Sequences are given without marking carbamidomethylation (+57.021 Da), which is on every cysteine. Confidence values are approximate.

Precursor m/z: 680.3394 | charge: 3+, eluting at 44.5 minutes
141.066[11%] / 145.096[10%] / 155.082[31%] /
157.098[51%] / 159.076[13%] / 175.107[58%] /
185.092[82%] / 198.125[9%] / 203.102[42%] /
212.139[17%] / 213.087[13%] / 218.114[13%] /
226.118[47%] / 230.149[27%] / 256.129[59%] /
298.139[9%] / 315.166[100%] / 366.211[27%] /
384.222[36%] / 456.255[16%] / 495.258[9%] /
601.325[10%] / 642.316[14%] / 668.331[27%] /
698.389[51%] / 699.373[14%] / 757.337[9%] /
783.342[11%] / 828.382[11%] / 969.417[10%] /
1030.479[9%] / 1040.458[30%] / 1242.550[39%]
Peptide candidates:
* TTADADARIDPDVPGTKPQA 0.90
Modifications: none; Elemental formula: C85H139N25O33; Cleavages seen: 7 of 19; Observed mass: 2037.996 Da; Order not fixed by the main ion series: A3-D10, P11-D12, G15-K17, Q19-A20
What each peak is:
  315.166 y3+
  185.092 b2-H2O+
  256.129 b3-H2O+
  175.107 a2+
  698.389 y7+
  226.118 int. PQ
  203.102 b2+
  1242.550 b12+
  384.222 int. PGTK
  155.082 int. PG
  230.149 int. TK
  212.139 int. TK-H2O
  456.255 int. DARI
  159.076 int. GT
  213.087 int. DP
  218.114 y2+
  141.066 int. GT-H2O
  601.325 y6+
  298.139 y3-NH3+
  198.125 int. PQ-CO
  1030.479 b10+

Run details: Origin (species): Microbacterium sp. LEw-1055. The sample: strain: Viu22. Protein cleavage by trypsin. The experiment used Q Exactive HF as its mass spectrometer.